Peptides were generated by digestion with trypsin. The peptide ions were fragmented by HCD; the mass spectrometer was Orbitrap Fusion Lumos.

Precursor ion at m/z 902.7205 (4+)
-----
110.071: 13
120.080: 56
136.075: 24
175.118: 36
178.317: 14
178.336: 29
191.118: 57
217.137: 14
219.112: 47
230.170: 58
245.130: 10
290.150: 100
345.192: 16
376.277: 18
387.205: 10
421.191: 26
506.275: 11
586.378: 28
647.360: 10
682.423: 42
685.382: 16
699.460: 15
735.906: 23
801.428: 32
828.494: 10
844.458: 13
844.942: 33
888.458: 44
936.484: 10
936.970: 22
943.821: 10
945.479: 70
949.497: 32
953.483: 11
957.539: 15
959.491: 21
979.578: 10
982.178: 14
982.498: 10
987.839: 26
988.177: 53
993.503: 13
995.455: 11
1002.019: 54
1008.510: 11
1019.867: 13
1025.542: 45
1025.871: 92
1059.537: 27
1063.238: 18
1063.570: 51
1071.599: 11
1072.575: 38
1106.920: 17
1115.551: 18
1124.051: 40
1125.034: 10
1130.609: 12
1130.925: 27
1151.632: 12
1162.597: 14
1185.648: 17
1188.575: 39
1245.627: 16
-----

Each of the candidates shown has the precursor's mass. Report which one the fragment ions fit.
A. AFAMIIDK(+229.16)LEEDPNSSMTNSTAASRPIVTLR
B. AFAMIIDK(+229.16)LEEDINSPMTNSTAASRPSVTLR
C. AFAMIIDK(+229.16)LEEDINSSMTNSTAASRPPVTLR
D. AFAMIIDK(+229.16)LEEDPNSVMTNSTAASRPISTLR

Option C. b and y ions with a match: 16 for A, 19 for B, 23 for C and 16 for D.

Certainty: very high, 99%
Assigned peaks:
imm. F 120.080
y1 175.118
a2 191.118
MI-CO internal 217.137
b2 219.112
intact tag 230.170
MI internal 245.130
b3 290.150
b4 421.191
IDK(+229.16) internal 586.378
b6 647.360
y6 682.423
y13++ 685.382
IIDK(+229.16) internal 699.460
y14++ 735.906
y15++ 801.428
y16++ 844.942
y17++ 888.458
y18-H2O++ 936.484
y18-NH3++ 936.970
y18++ 945.479
y24+++ 949.497
y9-NH3 979.578
y25+++ 987.839
y25+++ isotope 988.177
y19-NH3++ 993.503
y19++ 1002.019
b26+++ 1008.510
y26+++ 1025.542
y26+++ isotope 1025.871
y20++ 1059.537
y27+++ 1063.238
y27+++ isotope 1063.570
y28+++ 1106.920
y21-NH3++ 1115.551
y21++ 1124.051
y29+++ 1130.609
y22++ 1188.575